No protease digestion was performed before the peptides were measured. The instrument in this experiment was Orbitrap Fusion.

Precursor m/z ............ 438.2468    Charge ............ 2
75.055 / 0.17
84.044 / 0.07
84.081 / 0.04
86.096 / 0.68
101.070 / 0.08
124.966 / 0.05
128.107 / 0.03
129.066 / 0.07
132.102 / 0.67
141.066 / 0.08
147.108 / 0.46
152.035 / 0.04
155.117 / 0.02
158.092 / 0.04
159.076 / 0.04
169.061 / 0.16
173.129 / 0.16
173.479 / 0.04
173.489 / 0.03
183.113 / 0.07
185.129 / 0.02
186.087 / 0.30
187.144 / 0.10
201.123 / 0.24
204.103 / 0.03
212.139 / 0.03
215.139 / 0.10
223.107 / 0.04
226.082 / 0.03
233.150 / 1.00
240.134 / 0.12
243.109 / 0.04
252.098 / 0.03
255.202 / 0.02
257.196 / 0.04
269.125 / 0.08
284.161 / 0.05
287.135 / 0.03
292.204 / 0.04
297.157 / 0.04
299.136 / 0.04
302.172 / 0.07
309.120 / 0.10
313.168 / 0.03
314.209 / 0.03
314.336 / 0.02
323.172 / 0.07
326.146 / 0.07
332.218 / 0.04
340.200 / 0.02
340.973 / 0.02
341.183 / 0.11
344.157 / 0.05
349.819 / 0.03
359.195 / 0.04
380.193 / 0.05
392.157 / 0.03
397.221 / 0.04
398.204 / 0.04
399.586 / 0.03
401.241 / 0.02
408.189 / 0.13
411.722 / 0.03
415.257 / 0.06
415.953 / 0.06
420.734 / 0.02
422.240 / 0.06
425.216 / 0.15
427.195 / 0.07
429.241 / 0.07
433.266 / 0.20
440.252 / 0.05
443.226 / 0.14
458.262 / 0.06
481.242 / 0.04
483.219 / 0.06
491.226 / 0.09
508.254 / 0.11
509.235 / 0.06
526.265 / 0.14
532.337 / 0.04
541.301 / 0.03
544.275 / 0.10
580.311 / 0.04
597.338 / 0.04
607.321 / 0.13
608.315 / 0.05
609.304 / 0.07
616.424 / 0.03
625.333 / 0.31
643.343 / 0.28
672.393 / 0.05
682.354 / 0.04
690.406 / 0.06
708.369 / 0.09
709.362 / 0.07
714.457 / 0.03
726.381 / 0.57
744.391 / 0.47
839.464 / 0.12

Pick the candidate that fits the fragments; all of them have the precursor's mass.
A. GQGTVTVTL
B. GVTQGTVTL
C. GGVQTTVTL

The answer is A, GQGTVTVTL.

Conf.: very high
Peaks accounted for:
imm Q-NH3: 84.04
imm L/I: 86.10
imm Q: 101.07
y1: 132.10
GT-H2O internal: 141.07
a2: 158.09
GT internal: 159.08
b2-NH3: 169.06
TV-CO internal: 173.13
TV-H2O internal: 183.11
b2: 186.09
TV internal: 201.12
y2-H2O: 215.14
b3-NH3: 226.08
y2: 233.15
b3: 243.11
QGT-H2O internal: 269.13
TVT-H2O internal: 284.16
QGT internal: 287.14
TVT internal: 302.17
y3-H2O: 314.21
b4-H2O: 326.15
y3: 332.22
b4: 344.16
GTVT internal: 359.20
TVTV internal: 401.24
y4-H2O: 415.26
b5-H2O: 425.22
parent-H2O++: 429.24
y4: 433.27
b5: 443.23
b6-H2O: 526.27
y5: 532.34
b6: 544.28
b7-H2O: 625.33
b7: 643.34
y7-H2O: 672.39
y7: 690.41
b8-H2O: 726.38
b8: 744.39